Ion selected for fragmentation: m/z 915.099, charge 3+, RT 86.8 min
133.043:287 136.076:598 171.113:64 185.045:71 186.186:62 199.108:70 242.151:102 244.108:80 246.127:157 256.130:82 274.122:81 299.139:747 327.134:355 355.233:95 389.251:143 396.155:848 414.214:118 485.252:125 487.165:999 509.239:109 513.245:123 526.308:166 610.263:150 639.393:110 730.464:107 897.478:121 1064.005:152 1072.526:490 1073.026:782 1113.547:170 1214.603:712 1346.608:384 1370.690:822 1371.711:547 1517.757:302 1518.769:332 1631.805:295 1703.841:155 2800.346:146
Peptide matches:
- YYC(cam)LPTGWANFGVTSEEELHLTR: high, 99%
Molecular formula: C124H179N31O38S; Monoisotopic mass: 2742.2748 Da; Share of listed intensity explained: 74%; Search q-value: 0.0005; Organism: Mus musculus; Residues whose order the peaks leave open: P5-A9, G12-V13, S15-E16, L21-R23
Ion assignments:
imm. C(cam) 133.04
imm. Y 136.08
int PT-CO 171.11
int PT 199.11
int GW 244.11
int C(cam)L-CO 246.13
int PTG 256.13
int C(cam)L 274.12
a2+ 299.14
b2+ 327.13
y3+ 389.25
b3+ 487.17
int EELH 509.24
int PTGWA 513.25
y4+ 526.31
y5+ 639.39
y7+ 897.48
y19-NH3++ 1064.01
y19++ 1072.53
y19++ 13C 1073.03
y9+ 1113.55
y10+ 1214.60
y12+ 1370.69
y13+ 1517.76
y13+ 13C 1518.77
y14+ 1631.81

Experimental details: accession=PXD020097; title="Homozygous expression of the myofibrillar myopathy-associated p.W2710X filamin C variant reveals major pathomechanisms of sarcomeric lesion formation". Taxon: Mus musculus. Conditions of this sample: material: soleus muscle fiber sarcoplasm, laser-microdissected; extract: tryptic digest. The protease used was trypsin. Instrument: Q Exactive.